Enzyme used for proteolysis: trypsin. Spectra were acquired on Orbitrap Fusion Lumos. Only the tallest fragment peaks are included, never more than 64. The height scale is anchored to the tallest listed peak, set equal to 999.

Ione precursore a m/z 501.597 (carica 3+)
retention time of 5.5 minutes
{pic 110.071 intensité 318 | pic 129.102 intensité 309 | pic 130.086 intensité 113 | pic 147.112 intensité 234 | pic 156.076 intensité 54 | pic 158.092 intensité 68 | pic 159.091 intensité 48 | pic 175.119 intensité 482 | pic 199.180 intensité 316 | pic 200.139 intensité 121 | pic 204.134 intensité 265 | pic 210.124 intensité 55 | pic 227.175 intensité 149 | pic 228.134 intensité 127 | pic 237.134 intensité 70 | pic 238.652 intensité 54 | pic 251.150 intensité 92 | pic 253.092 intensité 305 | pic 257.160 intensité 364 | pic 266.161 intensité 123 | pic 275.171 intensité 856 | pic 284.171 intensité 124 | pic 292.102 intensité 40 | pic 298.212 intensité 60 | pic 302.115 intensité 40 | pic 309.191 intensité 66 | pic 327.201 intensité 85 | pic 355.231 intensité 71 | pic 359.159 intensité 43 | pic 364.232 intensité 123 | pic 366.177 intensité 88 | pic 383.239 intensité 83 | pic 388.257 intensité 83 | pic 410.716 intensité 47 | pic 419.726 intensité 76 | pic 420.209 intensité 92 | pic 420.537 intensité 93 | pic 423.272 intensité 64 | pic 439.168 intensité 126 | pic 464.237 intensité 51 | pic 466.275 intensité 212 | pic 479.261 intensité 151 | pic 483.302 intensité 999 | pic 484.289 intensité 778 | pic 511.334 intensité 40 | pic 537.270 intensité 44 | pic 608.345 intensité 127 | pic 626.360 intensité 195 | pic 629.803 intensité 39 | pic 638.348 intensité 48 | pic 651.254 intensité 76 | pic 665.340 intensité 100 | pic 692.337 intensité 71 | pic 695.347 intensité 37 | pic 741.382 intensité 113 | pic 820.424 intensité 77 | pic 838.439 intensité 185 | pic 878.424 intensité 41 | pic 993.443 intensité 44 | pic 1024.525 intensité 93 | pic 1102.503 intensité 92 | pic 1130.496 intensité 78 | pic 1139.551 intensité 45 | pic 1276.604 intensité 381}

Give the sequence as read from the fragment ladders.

A neutral mass of 1501.769 Da follows from the precursor at m/z 501.597 with charge 3+.

Reading the y ions from the C-terminus, with water plus a proton (19.018) as the start:
y1 147.112: +128.094 = K
y2 284.171: +137.059 = H
y3 383.239: +99.068 = V
y4 511.334: +128.095 = K
y5 626.360: +115.026 = D
y6 741.382: +115.022 = D
y7 838.439: +97.057 = P
y8 1024.525: +186.086 = W
y9 1139.551: +115.026 = D
y10 1276.604: +137.053 = H
Between the last y ion and the whole peptide (MH+): 226.17 = a gap consistent with L/I + L/I

Take a proton (1.007) as the start and read the b series from the N-terminus:
b2 227.175: +226.168 = a gap consistent with L/I + L/I
b3 364.232: +137.057 = H
b4 479.261: +115.029 = D
b5 665.340: +186.079 = W

What the steps support is (226.168 Da)HDWPDDKVHK; they leave the rest open.

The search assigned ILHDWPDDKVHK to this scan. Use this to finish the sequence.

226.168 Da is IL, whose residues add up to 226.168.
The peptide's calculated mass is 1501.768 Da.

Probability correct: 99%
Peaks accounted for:
  147.112 y1
  284.171 y2
  383.239 y3
  511.334 y4
  626.360 y5
  741.382 y6
  838.439 y7
  419.726 y7++
  1024.525 y8
  1139.551 y9
  1276.604 y10
  695.347 y11++
  227.175 b2
  364.232 b3
  479.261 b4
  665.340 b5
  129.102 y1-H2O
  130.086 y1-NH3
  266.161 y2-H2O
  608.345 y5-H2O
  820.424 y7-H2O
  410.716 y7-H2O++
  629.803 y10-H2O++
  199.180 a2
  366.177 int LHD
  439.168 int HDW
  692.337 int PDDKVH
  110.071 H immonium
  159.091 W immonium